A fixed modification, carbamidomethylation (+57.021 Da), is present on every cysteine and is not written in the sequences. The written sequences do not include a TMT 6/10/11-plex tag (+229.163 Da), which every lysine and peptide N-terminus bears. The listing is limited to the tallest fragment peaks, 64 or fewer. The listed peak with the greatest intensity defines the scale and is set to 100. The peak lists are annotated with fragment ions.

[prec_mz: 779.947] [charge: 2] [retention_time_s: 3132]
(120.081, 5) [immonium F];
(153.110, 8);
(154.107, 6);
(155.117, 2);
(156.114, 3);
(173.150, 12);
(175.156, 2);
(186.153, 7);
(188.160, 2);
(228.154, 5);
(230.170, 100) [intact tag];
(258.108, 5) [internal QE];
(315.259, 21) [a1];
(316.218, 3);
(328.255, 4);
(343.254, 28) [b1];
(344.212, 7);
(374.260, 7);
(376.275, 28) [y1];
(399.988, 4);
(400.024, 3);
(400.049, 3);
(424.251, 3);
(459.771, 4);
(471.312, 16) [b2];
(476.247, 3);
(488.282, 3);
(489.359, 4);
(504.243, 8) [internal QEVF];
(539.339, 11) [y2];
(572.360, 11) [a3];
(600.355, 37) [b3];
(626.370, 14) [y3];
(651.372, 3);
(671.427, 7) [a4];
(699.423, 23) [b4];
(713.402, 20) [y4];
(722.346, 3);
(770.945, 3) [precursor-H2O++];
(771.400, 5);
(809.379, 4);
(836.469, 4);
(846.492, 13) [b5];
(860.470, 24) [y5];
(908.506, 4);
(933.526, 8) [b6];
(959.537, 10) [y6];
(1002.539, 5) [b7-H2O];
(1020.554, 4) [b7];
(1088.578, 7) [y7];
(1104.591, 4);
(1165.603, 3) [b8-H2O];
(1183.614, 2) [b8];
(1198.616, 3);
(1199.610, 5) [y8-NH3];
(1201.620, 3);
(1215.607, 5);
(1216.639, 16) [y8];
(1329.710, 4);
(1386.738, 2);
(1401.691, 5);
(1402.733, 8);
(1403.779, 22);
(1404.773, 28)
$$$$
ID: IQEVFSSYK (confidence 99%)
Modified residues: only the fixed ones | Chemical formula: C67[13C]8H117N13[15N]2O20 | Calculated monoisotopic mass: 1557.8808 Da | Share of listed intensity explained: 68% | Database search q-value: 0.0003 | Organism: Rattus norvegicus | Precursor neutral mass: 1557.879 Da

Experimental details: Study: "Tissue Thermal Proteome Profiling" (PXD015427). Organism: Rattus norvegicus. Heated tissue or blood lysates processed with modified SP3, trypsin digestion, TMT10 labelling; shotgun LC-MS/MS on Q Exactive and Orbitrap Fusion Lumos. The digest was prepared with trypsin. Precursors were fragmented using HCD.